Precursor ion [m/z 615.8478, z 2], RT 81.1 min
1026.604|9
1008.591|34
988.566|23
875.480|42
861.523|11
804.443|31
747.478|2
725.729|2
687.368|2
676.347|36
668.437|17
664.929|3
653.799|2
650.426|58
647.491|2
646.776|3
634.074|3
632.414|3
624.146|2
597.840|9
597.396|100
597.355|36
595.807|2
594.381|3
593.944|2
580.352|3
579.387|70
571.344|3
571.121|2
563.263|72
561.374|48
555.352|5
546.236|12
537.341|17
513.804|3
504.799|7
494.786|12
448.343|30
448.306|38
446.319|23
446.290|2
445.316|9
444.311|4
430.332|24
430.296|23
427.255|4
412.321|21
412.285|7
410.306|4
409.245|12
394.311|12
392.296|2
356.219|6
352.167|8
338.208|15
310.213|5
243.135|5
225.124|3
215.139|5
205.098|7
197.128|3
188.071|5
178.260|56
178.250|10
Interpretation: ELIAKIPNFW
Estimated confidence: secure, 99%
Mods: none
Formula: C61H91N13O14
Mass error: +0.2 ppm
Intensity explained: 44%
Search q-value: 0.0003
Source protein: Protein SET (SET, Q01105)
Protein positions: 86-95
Species: Homo sapiens
Peaks accounted for:
- 205.10: y1+
- 352.17: y2+
- 563.26: y4+
- 676.35: y5+
- 804.44: y6+
- 875.48: y7+
- 988.57: y8+
- 494.79: y8++
- 243.14: b2+
- 356.22: b3+
- 427.26: b4+
- 555.35: b5+
- 668.44: b6+
- 1026.60: b9+
- 513.80: b9++
- 546.24: y4-NH3+
- 225.12: b2-H2O+
- 338.21: b3-H2O+
- 409.25: b4-H2O+
- 537.34: b5-H2O+
- 650.43: b6-H2O+
- 747.48: b7-H2O+
- 861.52: b8-H2O+
- 1008.59: b9-H2O+
- 504.80: b9-H2O++
- 215.14: a2+

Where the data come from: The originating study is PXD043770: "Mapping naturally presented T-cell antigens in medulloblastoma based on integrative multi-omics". Derived from Homo sapiens. Experimental condition: material: brain tumor tissue; clinical group: medulloblastoma; extract: HLA class I immunoprecipitation (W6/32). Measurement was carried out with no protease digestion. Instrument: Orbitrap Fusion Lumos; fragmentation: CID.